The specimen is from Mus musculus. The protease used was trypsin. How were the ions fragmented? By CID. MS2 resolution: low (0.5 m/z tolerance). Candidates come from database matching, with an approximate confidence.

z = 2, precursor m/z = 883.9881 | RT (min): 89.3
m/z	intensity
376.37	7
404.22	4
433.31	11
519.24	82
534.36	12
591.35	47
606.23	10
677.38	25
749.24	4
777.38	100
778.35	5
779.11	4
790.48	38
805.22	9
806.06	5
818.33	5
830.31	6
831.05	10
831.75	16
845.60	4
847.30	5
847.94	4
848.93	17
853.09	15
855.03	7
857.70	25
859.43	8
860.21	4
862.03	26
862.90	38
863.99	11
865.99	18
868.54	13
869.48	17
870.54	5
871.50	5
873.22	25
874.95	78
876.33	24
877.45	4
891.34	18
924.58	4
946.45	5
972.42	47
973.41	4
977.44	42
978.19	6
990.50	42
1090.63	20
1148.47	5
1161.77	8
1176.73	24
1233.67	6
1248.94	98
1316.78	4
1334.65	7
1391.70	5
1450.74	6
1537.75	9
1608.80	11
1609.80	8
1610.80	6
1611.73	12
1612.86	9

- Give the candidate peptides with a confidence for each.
  [+229.1629]-SSDSALTVWGTGK[+229.1629]
Conf.: 0.99
Also possible: none found

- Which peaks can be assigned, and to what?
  {"y2": 433.31, "y3": 534.36, "y4": 591.35, "y5": 777.38, "y6": 876.33, "y7": 977.44, "y8": 1090.63, "y9": 1161.77, "y10": 1248.94, "y12": 1450.74, "b2": 404.22, "b3": 519.24, "b4": 606.23, "b5": 677.38, "b6": 790.48, "b7": 891.34, "b8": 990.50, "b9": 1176.73, "b10": 1233.67, "b11": 1334.65, "b12": 1391.70, "y6-NH3": 859.43, "b8-H2O": 972.42, "b11-H2O": 1316.78, "precursor-H2O 2+": 874.95, "y5 isotope": 778.35, "y6 isotope": 877.45, "b8-H2O isotope": 973.41}

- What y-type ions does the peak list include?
  y2, y3, y4, y5, y6, y7, y8, y9, y10 and y12.